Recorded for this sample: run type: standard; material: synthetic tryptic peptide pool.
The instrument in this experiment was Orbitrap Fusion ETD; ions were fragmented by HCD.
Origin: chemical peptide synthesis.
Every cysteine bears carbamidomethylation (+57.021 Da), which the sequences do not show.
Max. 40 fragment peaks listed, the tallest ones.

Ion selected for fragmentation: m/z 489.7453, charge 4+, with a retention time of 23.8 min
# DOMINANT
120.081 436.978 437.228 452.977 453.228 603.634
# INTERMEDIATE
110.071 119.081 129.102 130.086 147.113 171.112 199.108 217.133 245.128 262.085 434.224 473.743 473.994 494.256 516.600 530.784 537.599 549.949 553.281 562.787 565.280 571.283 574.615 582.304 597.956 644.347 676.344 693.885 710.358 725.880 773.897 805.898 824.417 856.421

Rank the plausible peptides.
FPTCVNLHM(+15.99)RIHTGEK (99%)

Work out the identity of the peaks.
y(1) 147.113
y(4) 434.224
y(5) 571.283
y(8)++ 494.256
y(9)++ 562.787
y(11)++ 676.344
y(12)++ 725.880
y(13)++ 805.898
y(13)+++ 537.599
y(14)++ 856.421
y(15)+++ 603.634
y(15)++++ 452.977
b(2) 245.128
y(1)-H2O 129.102
y(1)-NH3 130.086
y(9)-CH4SO++ 530.784
y(11)-CH4SO++ 644.347
y(12)-CH4SO++ 693.885
y(13)-CH4SO++ 773.897
y(14)-CH4SO++ 824.417
a(2) 217.133
precursor-CH4SO++++ 473.743
internal PT-CO 171.112
internal PT 199.108
internal TC 262.085
imm(H) 110.071
imm(F) 120.081
y(15)++++ 13C 453.228
precursor-CH4SO++++ 13C 473.994